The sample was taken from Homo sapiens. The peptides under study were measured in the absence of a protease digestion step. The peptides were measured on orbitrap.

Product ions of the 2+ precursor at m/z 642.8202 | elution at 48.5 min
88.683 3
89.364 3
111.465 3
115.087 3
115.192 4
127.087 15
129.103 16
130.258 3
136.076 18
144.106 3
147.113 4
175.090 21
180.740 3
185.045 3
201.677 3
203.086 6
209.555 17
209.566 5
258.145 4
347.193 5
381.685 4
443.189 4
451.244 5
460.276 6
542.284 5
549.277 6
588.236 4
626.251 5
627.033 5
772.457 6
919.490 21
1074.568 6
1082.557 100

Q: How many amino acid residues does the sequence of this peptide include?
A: 11 residues long.

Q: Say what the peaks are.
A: 129.103 y1-H2O; 136.076 imm Y; 147.113 y1; 175.090 a2; 203.086 b2; 258.145 y2-H2O; 347.193 y3; 451.244 y8-H2O++; 460.276 y4; 919.490 y8; 1082.557 y9

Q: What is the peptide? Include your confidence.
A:
1. AMYECKVIAEK, probability 99%

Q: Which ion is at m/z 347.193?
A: At m/z 347.193 the ion is y3, which denotes the last 3 residues (AEK), charge 1+.

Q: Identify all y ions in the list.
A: y1, y3, y4, y8 and y9.

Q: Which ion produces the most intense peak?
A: The ion y9 accounts for m/z 1082.557: the last 9 residues (YECKVIAEK), charge 1+.

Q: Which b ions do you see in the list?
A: b2.